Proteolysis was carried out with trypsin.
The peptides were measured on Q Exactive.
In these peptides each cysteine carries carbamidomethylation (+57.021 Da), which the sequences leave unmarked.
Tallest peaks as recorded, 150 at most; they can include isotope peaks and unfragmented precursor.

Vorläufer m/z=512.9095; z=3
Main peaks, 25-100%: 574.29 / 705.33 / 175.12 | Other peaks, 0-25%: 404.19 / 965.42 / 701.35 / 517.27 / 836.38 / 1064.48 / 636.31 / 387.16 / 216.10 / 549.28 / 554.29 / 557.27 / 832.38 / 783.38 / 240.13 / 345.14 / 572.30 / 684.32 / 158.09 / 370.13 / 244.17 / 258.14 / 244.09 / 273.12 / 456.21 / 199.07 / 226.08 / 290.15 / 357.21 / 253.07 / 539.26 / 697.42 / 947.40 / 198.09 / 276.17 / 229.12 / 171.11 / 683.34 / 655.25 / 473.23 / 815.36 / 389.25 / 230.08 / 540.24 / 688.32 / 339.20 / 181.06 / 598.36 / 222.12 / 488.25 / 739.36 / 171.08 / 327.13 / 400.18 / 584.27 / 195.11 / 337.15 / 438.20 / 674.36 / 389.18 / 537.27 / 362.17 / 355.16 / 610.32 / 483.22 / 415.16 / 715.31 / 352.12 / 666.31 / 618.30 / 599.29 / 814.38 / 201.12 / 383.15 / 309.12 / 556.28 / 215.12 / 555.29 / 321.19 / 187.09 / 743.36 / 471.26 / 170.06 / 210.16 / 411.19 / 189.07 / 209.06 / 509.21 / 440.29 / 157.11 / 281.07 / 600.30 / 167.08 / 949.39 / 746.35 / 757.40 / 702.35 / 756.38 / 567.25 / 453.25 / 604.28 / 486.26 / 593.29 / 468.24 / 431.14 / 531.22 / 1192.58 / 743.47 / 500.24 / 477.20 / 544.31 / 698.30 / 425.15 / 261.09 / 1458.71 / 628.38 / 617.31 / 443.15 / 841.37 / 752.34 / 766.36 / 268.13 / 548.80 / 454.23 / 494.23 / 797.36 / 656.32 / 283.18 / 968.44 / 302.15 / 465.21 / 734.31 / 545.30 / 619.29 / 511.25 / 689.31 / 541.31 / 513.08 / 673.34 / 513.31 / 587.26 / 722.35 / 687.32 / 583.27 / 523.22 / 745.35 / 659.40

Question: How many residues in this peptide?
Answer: Residues: 13.

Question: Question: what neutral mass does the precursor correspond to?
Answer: It comes to 1535.707 Da, via (m/z − 1.00728) × 3.

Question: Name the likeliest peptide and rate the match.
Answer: {"TNEKVEMMGLNDR": 0.99}

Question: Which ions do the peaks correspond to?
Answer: y(1)-18 at 157.11 | y(1)-17 at 158.09 | int(GL) at 171.11 | y(1) at 175.12 | int(MG) at 189.07 | b(2)-18 at 198.09 | b(2)-17 at 199.07 | int(VE-28) at 201.12 | b(2) at 216.10 | int(VE) at 229.12 | int(ND) at 230.08 | int(EK-18) at 240.13 | int(EK) at 258.14 | int(EM) at 261.09 | y(2)-17 at 273.12 | y(2) at 290.15 | int(MGL) at 302.15 | b(3)-18 at 327.13 | int(EKV-18) at 339.20 | b(3) at 345.14 | int(EKV) at 357.21 | y(3)-17 at 387.16 | int(GLND) at 400.18 | y(3) at 404.19 | b(4)-17 at 456.21 | int(NEKV) at 471.26 | b(4) at 473.23 | int(EKVE) at 486.26 | int(KVEM) at 488.25 | y(4) at 517.27 | a(5) at 544.31 | b(5)-18 at 554.29 | b(5)-18 isotope at 555.29 | y(5)-18 at 556.28 | y(5)-17 at 557.27 | b(5) at 572.30 | y(5) at 574.29 | b(6)-18 at 683.34 | b(6)-17 at 684.32 | y(6)-18 at 687.32 | b(6) at 701.35 | b(6) isotope at 702.35 | y(6) at 705.33 | b(7)-18 at 814.38 | b(7)-17 at 815.36 | b(7) at 832.38 | y(7) at 836.38 | y(8)-18 at 947.40 | y(8) at 965.42 | y(9) at 1064.48 | y(10) at 1192.58
Likely interfering peptide: ENFSCLTR, 2+, precursor 513.74. Ions: b(2) at 244.09 | y(2) at 276.17 | y(3) at 389.25 | y(4) at 549.28 | y(5) at 636.31 | y(6) at 783.38